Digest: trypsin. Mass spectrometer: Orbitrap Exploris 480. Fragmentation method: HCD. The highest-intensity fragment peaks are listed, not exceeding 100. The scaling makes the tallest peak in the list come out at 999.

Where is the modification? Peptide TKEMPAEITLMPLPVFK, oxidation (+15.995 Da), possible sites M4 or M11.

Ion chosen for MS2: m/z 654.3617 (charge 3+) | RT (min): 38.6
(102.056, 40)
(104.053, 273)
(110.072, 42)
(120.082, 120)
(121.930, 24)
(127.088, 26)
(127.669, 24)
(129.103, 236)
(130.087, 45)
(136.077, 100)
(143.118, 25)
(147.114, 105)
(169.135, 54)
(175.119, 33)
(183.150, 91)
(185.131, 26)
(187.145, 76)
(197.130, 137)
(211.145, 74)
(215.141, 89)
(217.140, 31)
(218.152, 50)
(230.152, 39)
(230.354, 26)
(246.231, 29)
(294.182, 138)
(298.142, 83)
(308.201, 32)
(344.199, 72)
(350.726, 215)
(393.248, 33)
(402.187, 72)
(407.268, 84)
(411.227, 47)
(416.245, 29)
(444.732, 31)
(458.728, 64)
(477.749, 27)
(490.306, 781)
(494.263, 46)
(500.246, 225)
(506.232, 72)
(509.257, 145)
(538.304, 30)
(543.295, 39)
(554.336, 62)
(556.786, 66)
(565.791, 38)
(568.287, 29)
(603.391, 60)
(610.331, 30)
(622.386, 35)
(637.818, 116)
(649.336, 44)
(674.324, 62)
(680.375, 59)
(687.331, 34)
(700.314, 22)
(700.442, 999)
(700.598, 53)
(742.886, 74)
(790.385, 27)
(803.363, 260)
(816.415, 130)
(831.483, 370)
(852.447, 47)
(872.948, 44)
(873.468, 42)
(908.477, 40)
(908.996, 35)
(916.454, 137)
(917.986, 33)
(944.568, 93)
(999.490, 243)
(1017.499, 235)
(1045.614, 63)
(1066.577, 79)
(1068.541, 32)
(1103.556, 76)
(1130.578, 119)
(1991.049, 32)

Modified at M4: TKEM[+15.9949]PAEITLMPLPVFK. Localization to M4 is in line with b7 at 803.363, y7 at 831.483 and b9 at 1017.499; localization to M11 is not.

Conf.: 0.99
Peak labels: 147.114 y1 +K | 294.182 y2 +F | 393.248 y3 +V | 197.130 y3^2 | 490.306 y4 +P | 603.391 y5 +L | 700.442 y6 +P | 350.726 y6^2 | 831.483 y7 +M | 416.245 y7^2 | 944.568 y8 +L | 1045.614 y9 +T | 230.152 b2 +TK | 506.232 b4 +EM[+15.9949] | 674.324 b6 +PA | 803.363 b7 +E | 402.187 b7^2 | 916.454 b8 +I | 458.728 b8^2 | 1017.499 b9 +T | 509.257 b9^2 | 1130.578 b10 +L | 565.791 b10^2 | 129.103 y1-H2O | 130.087 y1-NH3 | 852.447 b8-CH4SO | 999.490 b9-H2O | 500.246 b9-H2O^2 | 1066.577 b10-CH4SO | 556.786 b10-H2O^2 | 183.150 int(PL-CO) | 187.145 int(IT-CO) | 211.145 int(PL) | 215.141 int(IT) | 298.142 int(PAE) | 308.201 int(PLP) | 344.199 int(PVF) | 407.268 int(PLPV) | 411.227 int(PAEI) | 554.336 int(PLPVF) | 102.056 immonium E | 104.053 immonium M | 120.082 immonium F